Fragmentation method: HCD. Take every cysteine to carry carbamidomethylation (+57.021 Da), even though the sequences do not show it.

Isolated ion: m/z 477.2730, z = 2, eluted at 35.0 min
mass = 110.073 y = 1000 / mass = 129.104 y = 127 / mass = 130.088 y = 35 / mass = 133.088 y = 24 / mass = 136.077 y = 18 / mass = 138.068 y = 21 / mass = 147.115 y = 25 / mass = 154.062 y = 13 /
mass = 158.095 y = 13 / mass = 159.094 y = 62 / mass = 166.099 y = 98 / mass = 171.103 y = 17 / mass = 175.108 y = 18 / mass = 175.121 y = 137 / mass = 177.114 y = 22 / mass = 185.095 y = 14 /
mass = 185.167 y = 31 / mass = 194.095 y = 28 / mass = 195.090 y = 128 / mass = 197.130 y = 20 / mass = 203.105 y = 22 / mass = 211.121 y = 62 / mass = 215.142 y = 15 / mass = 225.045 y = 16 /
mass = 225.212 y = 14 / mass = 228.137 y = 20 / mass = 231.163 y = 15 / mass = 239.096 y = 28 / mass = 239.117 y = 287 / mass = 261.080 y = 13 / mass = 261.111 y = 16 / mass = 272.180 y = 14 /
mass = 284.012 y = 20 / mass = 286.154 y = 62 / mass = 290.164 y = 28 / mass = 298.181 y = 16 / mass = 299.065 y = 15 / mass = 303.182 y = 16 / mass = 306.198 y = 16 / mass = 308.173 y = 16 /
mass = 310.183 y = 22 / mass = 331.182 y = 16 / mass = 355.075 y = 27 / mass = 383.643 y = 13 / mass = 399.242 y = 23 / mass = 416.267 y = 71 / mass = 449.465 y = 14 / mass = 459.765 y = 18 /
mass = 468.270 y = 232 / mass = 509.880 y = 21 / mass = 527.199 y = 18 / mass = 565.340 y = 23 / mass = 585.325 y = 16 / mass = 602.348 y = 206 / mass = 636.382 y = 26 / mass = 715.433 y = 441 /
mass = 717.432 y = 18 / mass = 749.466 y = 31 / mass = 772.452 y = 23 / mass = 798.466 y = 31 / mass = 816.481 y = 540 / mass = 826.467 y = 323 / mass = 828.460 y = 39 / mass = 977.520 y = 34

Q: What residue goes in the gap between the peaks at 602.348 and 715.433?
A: The separation is 113.085, consistent with leucine or isoleucine (L/I) at residue mass 113.084.

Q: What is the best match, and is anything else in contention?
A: HTLWLQR
How sure: secure, 99%
Runners-up: none in contention

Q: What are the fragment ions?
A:
110.073  imm H
158.095  y1-NH3
159.094  imm W
175.121  y1
197.130  internal-TL-H2O
211.121  a2
215.142  internal-TL
239.117  b2
286.154  y2-NH3
303.182  y2
399.242  y3-NH3
416.267  y3
468.270  parent-H2O²⁺
585.325  y4-NH3
602.348  y4
715.433  y5
798.466  y6-H2O
816.481  y6

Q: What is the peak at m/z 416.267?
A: The ion y3 gives the peak at m/z 416.267; it corresponds to the last 3 residues (LQR), charge 1+.

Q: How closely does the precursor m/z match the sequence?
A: Theoretical m/z = 477.2694, thus error = +7.5 ppm.